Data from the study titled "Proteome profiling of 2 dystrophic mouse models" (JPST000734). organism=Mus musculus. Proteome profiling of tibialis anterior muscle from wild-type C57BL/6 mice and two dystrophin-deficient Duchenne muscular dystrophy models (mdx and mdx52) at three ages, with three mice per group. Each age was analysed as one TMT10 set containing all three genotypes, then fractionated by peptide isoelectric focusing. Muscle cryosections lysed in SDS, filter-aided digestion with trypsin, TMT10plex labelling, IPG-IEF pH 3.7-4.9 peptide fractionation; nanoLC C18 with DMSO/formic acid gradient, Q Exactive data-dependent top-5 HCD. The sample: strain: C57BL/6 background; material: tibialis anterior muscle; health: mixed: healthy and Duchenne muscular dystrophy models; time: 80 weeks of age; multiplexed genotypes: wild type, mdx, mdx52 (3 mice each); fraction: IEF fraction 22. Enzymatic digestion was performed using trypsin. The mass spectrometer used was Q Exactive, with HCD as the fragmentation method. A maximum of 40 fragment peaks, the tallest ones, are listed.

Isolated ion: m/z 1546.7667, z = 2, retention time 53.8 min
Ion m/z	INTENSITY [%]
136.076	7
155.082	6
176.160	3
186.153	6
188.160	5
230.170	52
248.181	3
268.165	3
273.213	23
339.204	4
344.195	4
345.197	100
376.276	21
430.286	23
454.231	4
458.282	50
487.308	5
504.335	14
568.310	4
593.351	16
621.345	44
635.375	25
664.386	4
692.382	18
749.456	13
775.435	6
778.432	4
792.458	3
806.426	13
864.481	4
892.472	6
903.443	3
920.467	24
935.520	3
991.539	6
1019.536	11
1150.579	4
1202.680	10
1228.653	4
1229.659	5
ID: (tmt)-DLYANNVMSGGTTMYPGIADRMQ(deam)K(tmt)
How sure: fairly high
Modified residues: a TMT 6/10/11-plex tag on the N-terminus, deamidation on Q23 and a TMT 6/10/11-plex tag on K24
Formula: C127[13C]8H216N32[15N]2O42S3
Calculated mass: 3091.5183 Da
Mass error: +0.2 ppm
Bonds covered: 10 of 23
Species: Mus musculus
Measured neutral mass: 3091.519 Da
Order not shown by the fragments: S9-D20, R21-Q23
Marked peaks:
ion	m/z
b1	345.197
whole tag	230.170
b2	458.282
b3	621.345
b6	920.467
a2	430.286
y1	376.276
b4	692.382
a3	593.351
b5	806.426
b7	1019.536
imm Y	136.076
y4-NH3	775.435
a7	991.539
int. PG	155.082
a6	892.472
y2-H2O	487.308
y9-NH3 isotope	1229.659
int. PGIAD	454.231
b8	1150.579
a4	664.386
int. PGIA	339.204
y9-NH3	1228.653
a5	778.432
int. PGI	268.165
b6-NH3	903.443
y4	792.458